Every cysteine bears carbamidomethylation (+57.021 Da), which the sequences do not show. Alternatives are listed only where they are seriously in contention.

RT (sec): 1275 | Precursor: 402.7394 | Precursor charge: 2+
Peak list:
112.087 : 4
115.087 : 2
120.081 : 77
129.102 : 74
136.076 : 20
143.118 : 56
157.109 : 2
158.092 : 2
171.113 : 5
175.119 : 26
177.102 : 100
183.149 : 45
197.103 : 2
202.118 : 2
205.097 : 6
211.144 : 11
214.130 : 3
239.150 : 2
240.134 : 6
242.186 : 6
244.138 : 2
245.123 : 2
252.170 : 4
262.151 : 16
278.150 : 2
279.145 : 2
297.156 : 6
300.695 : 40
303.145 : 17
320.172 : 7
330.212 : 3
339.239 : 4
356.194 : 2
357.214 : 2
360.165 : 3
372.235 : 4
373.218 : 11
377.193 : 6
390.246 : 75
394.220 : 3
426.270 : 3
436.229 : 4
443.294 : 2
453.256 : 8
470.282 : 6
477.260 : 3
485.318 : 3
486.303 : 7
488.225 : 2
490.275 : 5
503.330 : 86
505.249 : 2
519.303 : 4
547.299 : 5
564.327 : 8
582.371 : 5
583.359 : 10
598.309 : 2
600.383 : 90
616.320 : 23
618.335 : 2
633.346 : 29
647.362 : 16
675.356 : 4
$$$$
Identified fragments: [(175.119, "y1"), (262.151, "y2"), (390.246, "y3"), (503.330, "y4"), (252.170, "y4^2"), (600.383, "y5"), (300.695, "y5^2"), (205.097, "b2"), (157.109, "y1-H2O"), (158.092, "y1-NH3"), (244.138, "y2-H2O"), (245.123, "y2-NH3"), (372.235, "y3-H2O"), (373.218, "y3-NH3"), (485.318, "y4-H2O"), (486.303, "y4-NH3"), (582.371, "y5-H2O"), (583.359, "y5-NH3"), (177.102, "a2"), (183.149, "internal-PL-CO"), (211.144, "internal-PL"), (242.186, "internal-LK"), (339.239, "internal-PLK"), (426.270, "internal-PLKS"), (112.087, "R-NH3 immonium"), (120.081, "F immonium")]
Top hit: GFPLKSR 0.99
Modifications: none | Monoisotopic mass: 803.4654 Da | Explained intensity: 65% | Backbone bonds with an ion: 5 of 6 | Residues the ladder does not order: G1-F2

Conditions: Fragmentation | HCD. Source: synthetic peptides.